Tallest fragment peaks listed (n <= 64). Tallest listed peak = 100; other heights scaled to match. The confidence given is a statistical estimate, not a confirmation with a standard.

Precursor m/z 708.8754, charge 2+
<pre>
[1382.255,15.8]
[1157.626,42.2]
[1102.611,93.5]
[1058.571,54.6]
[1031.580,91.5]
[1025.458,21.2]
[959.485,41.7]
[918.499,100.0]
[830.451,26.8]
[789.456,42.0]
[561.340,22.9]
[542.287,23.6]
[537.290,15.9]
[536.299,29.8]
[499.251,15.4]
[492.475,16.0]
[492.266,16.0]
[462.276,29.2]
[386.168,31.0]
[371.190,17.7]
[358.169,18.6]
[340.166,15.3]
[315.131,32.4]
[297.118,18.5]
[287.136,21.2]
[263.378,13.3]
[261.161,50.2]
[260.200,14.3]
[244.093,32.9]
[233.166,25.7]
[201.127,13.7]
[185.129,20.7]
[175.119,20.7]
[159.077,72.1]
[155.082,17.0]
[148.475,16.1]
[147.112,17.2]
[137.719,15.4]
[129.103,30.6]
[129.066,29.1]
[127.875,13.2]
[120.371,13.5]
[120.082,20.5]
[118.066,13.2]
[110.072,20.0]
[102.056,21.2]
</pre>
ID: AGN(deam)AALEEVVMALK, 98%
PTMs: deamidation on N3 | Molecular formula: C61H105N15O21S | Calculated monoisotopic mass: 1415.7330 Da | Intensity explained: 49% | Bonds covered: 10 of 13 | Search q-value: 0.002 | Observed mass: 1415.736 Da | Residues whose order the peaks leave open: A1-G2, E8-V9, M11-A12
Peak assignments:
102.056  imm E
129.066  b2
129.103  y1-18
147.112  y1
185.129  int(AL)
244.093  b3
260.200  y2
287.136  a4
297.118  b4-18
315.131  b4
386.168  b5
462.276  y4
499.251  b6
561.340  y5
789.456  y7
918.499  y8
1031.580  y9
1102.611  y10

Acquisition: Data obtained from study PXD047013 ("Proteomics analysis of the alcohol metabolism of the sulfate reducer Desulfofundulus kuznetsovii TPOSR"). The material is from Desulfofundulus sp. TPOSR. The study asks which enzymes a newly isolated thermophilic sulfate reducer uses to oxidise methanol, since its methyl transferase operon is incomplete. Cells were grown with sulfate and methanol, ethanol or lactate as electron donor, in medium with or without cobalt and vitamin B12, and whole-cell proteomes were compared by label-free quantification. Experimental condition: strain: TPOSR (DSM 110707); genome: GCF_011393055.1; material: cells; treatment: lactate (20 mM) as electron donor; time: mid-exponential phase. Proteins were cut into peptides with trypsin. Instrument = Orbitrap Exploris 480; fragmentation = HCD.